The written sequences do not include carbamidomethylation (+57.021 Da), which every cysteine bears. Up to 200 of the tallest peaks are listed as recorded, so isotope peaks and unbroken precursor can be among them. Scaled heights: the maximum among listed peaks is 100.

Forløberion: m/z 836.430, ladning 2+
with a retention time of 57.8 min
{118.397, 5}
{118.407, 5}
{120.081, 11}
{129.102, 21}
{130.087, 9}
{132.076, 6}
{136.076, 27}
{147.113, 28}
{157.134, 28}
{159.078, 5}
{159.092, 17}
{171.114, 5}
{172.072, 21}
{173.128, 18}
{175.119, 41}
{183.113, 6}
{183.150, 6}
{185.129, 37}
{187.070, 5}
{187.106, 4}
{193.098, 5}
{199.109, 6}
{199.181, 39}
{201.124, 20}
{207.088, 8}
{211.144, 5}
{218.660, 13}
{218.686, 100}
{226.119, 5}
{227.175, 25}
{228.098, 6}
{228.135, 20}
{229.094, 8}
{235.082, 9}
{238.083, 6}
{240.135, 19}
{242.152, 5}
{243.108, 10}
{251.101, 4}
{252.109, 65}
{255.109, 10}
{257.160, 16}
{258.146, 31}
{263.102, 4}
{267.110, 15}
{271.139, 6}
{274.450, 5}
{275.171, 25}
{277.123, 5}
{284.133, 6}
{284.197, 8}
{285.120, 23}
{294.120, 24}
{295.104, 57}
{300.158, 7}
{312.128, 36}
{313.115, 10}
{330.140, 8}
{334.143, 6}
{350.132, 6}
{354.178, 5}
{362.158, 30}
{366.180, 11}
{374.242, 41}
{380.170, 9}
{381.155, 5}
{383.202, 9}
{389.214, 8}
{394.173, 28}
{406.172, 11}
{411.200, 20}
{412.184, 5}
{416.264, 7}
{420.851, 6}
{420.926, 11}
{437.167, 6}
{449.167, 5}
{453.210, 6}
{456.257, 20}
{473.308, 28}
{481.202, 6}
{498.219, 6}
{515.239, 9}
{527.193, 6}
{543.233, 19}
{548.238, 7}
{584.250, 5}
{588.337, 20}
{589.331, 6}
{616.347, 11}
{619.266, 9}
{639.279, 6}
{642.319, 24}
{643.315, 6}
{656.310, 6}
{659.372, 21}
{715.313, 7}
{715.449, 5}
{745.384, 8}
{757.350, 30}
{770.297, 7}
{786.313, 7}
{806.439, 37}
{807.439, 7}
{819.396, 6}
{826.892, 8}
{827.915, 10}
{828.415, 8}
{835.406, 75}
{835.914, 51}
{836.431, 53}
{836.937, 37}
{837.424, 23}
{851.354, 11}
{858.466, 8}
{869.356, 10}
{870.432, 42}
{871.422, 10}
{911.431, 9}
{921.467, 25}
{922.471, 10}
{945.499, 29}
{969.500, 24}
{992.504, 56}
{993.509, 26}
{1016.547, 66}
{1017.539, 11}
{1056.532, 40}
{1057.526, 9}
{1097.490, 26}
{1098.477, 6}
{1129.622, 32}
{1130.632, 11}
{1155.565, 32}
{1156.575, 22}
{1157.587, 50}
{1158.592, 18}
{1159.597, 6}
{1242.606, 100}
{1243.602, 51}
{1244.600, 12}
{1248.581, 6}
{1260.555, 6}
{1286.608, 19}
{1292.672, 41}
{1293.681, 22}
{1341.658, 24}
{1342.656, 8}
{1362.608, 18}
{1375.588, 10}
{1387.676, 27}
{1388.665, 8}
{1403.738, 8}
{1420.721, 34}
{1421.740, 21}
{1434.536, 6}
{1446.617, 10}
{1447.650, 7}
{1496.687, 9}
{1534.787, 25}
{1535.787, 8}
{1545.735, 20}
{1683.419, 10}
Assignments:
ion	m/z
y1+ +R	175.119
y3+ +LQ	416.264
y5+ +AE	616.347
y6+ +E	745.384
y7+ +L	858.466
y8+ +S	945.499
y9+ +A	1016.547
y10+ +I	1129.622
y11+ +Y	1292.672
y12+ +Q	1420.721
y13+ +N	1534.787
b2+ +HN	252.109
b3+ +Q	380.170
b4+ +Y	543.233
b5+ +I	656.310
y12-NH3+	1403.738
b2-NH3+	235.082
b3-H2O+	362.158
b5-NH3+	639.279
a4+	515.239
parent-NH3++	827.915
parent++	836.431
internal NQY	406.172
imm. Y	136.076
parent-NH3++ 13C	828.415
parent++ 13C	836.937
y10+ 13C	1130.632
y11+ 13C	1293.681
y13+ 13C	1535.787
Best match: HNQYIASLEAELQR, firm
Modified residues: none
Chemical formula: C72H114N22O24
Theoretical neutral mass: 1670.8376 Da
Bonds covered: 11 of 13
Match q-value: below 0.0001
Organism: Drosophila melanogaster
Likely interfering peptide: LLADYGESYQEWAK [z=2] - y1+ 147.113, b2+ 227.175, y7+ 911.431, y9+ 1097.490, y10+ 1260.555, y11+ 1375.588, y12+ 1446.617

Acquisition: Species of origin: Drosophila melanogaster. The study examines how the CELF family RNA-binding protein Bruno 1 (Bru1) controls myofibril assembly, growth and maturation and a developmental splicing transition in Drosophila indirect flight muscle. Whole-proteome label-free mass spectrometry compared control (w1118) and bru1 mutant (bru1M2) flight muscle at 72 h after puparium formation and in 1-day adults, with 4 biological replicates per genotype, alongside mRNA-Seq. Recorded for this sample: material: flight muscle. Digestion: trypsin. These are HCD spectra acquired on Q Exactive HF.